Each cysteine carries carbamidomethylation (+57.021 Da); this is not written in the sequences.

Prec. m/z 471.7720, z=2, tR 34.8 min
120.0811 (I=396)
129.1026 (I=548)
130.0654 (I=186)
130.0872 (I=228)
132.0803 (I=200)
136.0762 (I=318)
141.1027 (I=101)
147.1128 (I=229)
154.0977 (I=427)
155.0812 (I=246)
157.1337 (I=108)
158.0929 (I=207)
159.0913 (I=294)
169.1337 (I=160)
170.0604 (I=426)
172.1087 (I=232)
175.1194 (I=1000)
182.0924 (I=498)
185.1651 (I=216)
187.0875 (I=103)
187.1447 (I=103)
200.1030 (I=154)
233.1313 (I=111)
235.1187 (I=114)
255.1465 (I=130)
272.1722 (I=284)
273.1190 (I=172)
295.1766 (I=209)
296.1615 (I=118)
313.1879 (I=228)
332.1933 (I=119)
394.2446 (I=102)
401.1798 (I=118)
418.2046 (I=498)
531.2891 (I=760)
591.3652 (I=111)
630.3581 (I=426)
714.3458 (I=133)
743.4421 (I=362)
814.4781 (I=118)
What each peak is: [(175.1194, "y1"), (418.2046, "y4"), (531.2891, "y5"), (630.3581, "y6"), (743.4421, "y7"), (814.4781, "y8"), (200.1030, "b2"), (313.1879, "b3"), (158.0929, "y1-NH3"), (273.1190, "y2-NH3"), (401.1798, "y4-NH3"), (182.0924, "b2-H2O"), (295.1766, "b3-H2O"), (296.1615, "b3-NH3"), (394.2446, "b4-H2O"), (172.1087, "a2")]
First choice: QALVIGADR, 0.99
Modified residues: none; Elemental formula: C40H71N13O13; Calculated mass: 941.5294 Da; Error: +0.0 ppm; Organism: Proteus mirabilis; Measured neutral mass: 941.529 Da; Residues whose order the peaks leave open: G6-D8

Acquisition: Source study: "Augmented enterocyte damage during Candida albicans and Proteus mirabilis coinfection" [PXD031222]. Species in the dataset: Candida albicans and Proteus mirabilis HI4320. Digestion enzyme: trypsin. Tandem mass spectra were obtained on Q Exactive HF.